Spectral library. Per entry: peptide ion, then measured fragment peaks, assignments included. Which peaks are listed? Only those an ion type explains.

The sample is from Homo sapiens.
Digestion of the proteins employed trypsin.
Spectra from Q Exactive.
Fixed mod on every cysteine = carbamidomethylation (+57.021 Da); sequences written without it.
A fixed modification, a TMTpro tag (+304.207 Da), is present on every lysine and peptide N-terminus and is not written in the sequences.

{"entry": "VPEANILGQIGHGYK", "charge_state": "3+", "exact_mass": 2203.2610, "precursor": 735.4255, "mz": [305.215, 376.282, 404.281, 412.180, 451.318, 525.266, 614.381, 630.375, 638.348, 671.402, 808.460, 815.455, 865.482, 928.539, 978.563, 1041.620, 1098.649, 1163.643, 1226.697], "intensity": [22, 25, 100, 7, 38, 8, 20, 13, 5, 96, 25, 97, 67, 46, 28, 28, 17, 33, 16], "ion": ["intact tag", "a1", "b1", "int(PEAN)", "y1", "int(PEANI)", "y2", "b3", "int(PEANIL)", "y3", "y4", "b5", "y5", "b6", "y6", "b7", "b8", "y8", "b9"]}
Match confidence: secure

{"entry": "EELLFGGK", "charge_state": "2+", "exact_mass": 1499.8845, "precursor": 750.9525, "mz": [305.212, 434.256, 451.319, 508.341, 535.303, 563.299, 565.362, 648.389, 676.383, 712.430, 789.466, 825.515, 936.535, 938.603, 993.553], "intensity": [35, 38, 100, 21, 7, 42, 67, 10, 65, 82, 91, 56, 80, 14, 23], "ion": ["intact tag", "b1", "y1", "y2", "a2", "b2", "y3", "a3", "b3", "y4", "b4", "y5", "b5", "y6", "b6"]}
Match confidence: secure